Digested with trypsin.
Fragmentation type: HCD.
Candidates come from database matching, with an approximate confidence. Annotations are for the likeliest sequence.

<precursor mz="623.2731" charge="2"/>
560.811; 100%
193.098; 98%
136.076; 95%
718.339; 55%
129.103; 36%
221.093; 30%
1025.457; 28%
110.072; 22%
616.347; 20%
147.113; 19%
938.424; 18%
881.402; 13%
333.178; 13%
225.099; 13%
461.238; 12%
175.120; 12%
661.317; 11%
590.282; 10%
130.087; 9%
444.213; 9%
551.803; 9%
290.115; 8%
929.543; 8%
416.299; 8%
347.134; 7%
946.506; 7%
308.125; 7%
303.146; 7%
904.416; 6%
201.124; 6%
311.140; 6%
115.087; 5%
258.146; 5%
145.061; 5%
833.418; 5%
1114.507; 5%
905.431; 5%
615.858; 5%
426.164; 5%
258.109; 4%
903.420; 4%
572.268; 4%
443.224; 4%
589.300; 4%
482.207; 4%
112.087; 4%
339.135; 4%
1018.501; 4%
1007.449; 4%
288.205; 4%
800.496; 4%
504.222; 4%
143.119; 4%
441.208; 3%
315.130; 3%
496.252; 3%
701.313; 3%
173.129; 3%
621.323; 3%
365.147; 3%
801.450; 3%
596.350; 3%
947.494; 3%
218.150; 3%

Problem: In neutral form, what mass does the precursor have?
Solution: M = (m/z − 1.00728) × 2 = 1244.532 Da.

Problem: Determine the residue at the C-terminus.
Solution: Lysine, written K.

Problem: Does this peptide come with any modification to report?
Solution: Modifications to report: none.

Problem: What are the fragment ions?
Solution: 147.113 is y_1 +K, 333.178 is y_3 +GE, 461.238 is y_4 +Q, 590.282 is y_5 +E, 661.317 is y_6 +A, 718.339 is y_7 +G, 881.402 is y_8 +Y, 441.208 is y_8(2+), 938.424 is y_9 +G, 1025.457 is y_10 +S, 221.093 is b_2 +GY, 308.125 is b_3 +S, 365.147 is b_4 +G, 129.103 is y_1-18, 130.087 is y_1-17, 258.146 is y_2-18, 443.224 is y_4-18, 444.213 is y_4-17, 572.268 is y_5-18, 701.313 is y_7-17, 1007.449 is y_10-18, 504.222 is y_10-18(2+), 290.115 is b_3-18, 347.134 is b_4-18, 193.098 is a_2, 145.061 is int. SG, 258.109 is int. EQ, 315.130 is int. EQG, 136.076 is immonium Y

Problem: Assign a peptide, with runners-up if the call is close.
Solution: GYSGYGAEQGEK
Match probability: 99%
Alternatives: none in contention